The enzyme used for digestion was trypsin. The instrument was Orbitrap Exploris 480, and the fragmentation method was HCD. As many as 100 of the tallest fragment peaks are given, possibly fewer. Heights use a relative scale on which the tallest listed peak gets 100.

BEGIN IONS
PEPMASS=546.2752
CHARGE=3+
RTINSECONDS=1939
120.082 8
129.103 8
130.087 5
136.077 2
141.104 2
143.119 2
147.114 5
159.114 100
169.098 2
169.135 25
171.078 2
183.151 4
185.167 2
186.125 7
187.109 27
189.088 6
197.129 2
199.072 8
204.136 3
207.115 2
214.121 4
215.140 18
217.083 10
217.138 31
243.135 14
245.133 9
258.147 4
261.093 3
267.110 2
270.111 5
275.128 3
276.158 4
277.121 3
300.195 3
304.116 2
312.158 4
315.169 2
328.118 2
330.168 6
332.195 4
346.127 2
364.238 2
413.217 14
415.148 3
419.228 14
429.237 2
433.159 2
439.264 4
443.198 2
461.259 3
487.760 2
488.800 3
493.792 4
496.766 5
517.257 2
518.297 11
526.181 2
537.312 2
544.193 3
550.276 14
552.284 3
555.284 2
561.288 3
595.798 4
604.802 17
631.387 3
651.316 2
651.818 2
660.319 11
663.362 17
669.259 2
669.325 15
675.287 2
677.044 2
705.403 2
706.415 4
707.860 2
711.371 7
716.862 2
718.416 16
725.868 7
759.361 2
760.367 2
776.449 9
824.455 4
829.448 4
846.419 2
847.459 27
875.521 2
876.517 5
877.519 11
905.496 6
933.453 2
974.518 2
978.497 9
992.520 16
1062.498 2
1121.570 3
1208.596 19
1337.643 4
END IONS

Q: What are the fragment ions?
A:
y1 +K 147.114
y2 +E 276.158
y3 +H 413.217
y3²⁺ 207.115
y4 +H 550.276
y5 +L 663.362
y6 +I 776.449
y7 +E 905.496
y8 +S 992.520
y8²⁺ 496.766
y9 +E 1121.570
y9²⁺ 561.288
y10 +S 1208.596
y10²⁺ 604.802
y11 +E 1337.643
y11²⁺ 669.325
y12²⁺ +I 725.868
b2 +SV 187.109
b3 +I 300.195
b4 +E 429.237
y1-H2O 129.103
y1-NH3 130.087
y2-H2O 258.147
y8-H2O 974.518
y8-H2O²⁺ 487.760
y9-H2O²⁺ 552.284
y10-H2O²⁺ 595.798
y11-H2O²⁺ 660.319
y12-H2O²⁺ 716.862
b2-H2O 169.098
a2 159.114
internal ES-CO 189.088
internal ES-H2O 199.072
internal IE-CO 215.140
internal ES 217.083
internal IE 243.135
internal HE 267.110
internal HH 275.128
internal SES 304.116
internal IES-H2O 312.158
internal ESE-H2O 328.118
internal IES 330.168
internal ESE 346.127
internal ILH 364.238
internal ESES 433.159
internal LHHE 517.257

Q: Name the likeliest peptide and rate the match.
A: {"SVIESESEILHHEK": "near certain, 99%"}